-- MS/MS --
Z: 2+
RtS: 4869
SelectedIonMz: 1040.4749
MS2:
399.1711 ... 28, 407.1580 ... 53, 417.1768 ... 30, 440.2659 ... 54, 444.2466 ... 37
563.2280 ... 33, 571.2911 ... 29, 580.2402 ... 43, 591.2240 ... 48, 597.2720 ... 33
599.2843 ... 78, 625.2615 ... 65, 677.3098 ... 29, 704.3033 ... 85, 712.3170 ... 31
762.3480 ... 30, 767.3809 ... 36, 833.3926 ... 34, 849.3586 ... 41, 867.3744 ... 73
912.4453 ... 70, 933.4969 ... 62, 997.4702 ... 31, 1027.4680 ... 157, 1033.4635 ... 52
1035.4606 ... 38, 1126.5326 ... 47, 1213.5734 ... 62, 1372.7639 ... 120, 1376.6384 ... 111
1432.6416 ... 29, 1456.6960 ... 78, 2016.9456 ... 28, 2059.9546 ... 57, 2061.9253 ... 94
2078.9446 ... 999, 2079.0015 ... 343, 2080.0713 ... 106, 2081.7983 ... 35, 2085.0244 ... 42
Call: WTEC(pam)LYSVDPATFDAYK (prob. 90%)
Modifications: propionamide on C4; Chemical formula: C96H134N20O30S; Monoisotopic mass: 2078.9295 Da; Precursor mass error: +2.7 ppm; Share of listed intensity explained: 25%; Backbone bonds with an ion: 7 of 16; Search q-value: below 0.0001; Protein match: Oxysterol-binding protein-related protein 1 (OSBPL1A, Q9BXW6); Position in protein: 775-791; Neutral mass: 2078.935 Da; Residues whose order the peaks leave open: W1-E3, P10-K17
Fragment matches: [(399.1711, "b3-H2O"), (417.1768, "b3"), (563.2280, "a4"), (580.2402, "internal-EC(pam)LY"), (591.2240, "b4"), (704.3033, "b5"), (849.3586, "b6-H2O"), (867.3744, "b6"), (912.4453, "y8"), (1027.4680, "y9"), (1035.4606, "b8-H2O"), (1126.5326, "y10"), (1213.5734, "y11"), (1376.6384, "y12")]

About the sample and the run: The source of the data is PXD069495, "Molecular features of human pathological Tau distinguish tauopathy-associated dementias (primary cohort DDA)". The sample was prepared from Homo sapiens. Experimental condition: material: cerebral cortex; clinical group: chronic traumatic encephalopathy; extract: sarkosyl-insoluble fraction. The peptides come from proteins digested with trypsin. Recorded on timsTOF Pro.